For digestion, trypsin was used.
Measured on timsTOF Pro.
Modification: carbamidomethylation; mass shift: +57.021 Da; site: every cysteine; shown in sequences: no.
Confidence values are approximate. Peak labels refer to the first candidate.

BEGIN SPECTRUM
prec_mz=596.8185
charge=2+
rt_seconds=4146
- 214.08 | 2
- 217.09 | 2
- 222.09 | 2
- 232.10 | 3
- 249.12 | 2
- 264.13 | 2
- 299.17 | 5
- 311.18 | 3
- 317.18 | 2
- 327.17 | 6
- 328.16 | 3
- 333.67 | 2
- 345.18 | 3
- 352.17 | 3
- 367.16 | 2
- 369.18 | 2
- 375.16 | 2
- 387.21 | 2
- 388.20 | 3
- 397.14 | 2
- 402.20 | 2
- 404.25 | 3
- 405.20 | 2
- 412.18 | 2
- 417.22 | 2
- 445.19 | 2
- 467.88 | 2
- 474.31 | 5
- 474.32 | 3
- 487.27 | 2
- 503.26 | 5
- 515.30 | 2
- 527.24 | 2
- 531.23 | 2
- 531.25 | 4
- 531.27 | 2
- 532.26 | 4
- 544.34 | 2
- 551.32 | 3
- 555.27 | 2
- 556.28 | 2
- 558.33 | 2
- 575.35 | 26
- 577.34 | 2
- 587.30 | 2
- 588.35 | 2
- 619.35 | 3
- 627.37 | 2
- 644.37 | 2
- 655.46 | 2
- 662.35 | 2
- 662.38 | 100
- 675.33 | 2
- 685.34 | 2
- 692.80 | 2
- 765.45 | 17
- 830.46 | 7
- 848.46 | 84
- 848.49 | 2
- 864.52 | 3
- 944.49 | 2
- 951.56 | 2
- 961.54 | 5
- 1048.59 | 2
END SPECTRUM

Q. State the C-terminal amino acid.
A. Arginine, R.

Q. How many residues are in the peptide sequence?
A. Number of residues: 11.

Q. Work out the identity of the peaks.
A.
- b3-H2O, 214.08
- b4-H2O, 327.17
- b4, 345.18
- y4, 474.31
- a5, 503.26
- b5, 531.25
- y5-NH3, 558.33
- y5, 575.35
- y6-H2O, 644.37
- y6, 662.38
- y7-H2O, 830.46
- y7, 848.46
- y8, 961.54
- y9, 1048.59

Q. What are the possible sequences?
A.
1. SGSLWSTSVLR, secure

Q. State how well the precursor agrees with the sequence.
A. The deviation from the calculated m/z of 596.8197 is -2.0 ppm.

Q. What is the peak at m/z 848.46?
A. For m/z 848.46, the assignment is y7: the last 7 residues (WSTSVLR), charge 1+.

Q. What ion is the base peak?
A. m/z 662.38, ion y6, the last 6 residues (STSVLR), charge 1+.